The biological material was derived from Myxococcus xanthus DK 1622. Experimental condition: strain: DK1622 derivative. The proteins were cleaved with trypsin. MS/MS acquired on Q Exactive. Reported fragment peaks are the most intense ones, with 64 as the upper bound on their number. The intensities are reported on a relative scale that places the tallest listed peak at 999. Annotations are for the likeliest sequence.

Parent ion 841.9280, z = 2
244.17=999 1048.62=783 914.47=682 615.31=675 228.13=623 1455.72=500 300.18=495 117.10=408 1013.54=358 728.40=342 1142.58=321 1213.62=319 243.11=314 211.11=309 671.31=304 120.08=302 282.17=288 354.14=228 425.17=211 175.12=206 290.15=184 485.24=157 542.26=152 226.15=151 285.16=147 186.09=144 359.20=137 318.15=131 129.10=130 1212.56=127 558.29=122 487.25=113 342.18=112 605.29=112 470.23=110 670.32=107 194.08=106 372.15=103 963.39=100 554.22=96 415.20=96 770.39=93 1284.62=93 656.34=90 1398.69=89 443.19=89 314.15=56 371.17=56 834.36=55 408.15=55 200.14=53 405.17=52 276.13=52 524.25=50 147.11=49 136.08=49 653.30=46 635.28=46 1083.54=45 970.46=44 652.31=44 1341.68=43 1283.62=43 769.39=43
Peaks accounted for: 129.10 y1-H2O; 147.11 y1; 186.09 QG internal; 200.14 a2; 211.11 b2-NH3; 226.15 y2-H2O; 228.13 b2; 243.11 QGG internal; 244.17 y2; 285.16 b3; 314.15 GGQA internal; 342.18 b4; 359.20 y3; 371.17 QGGQ internal; 372.15 GAQD internal; 415.20 EVW internal; 470.23 b5; 487.25 y4; 524.25 b6-NH3; 558.29 y5; 615.31 y6; 652.31 b7-H2O; 653.30 b7-NH3; 670.32 b7; 728.40 y7; 769.39 b8; 914.47 y8; 1013.54 y9; 1142.58 y10; 1213.62 y11; 1341.68 y12; 1398.69 y13; 1455.72 y14
Top hit: VQGGQAEVWLGAQDPK [99%]
Molecular formula: C74H115N21O24
Theoretical neutral mass: 1681.8424 Da
Share of listed intensity explained: 59%
Bonds covered: 14 of 15
Organism: Myxococcus xanthus
Order taken from the database: V1-Q2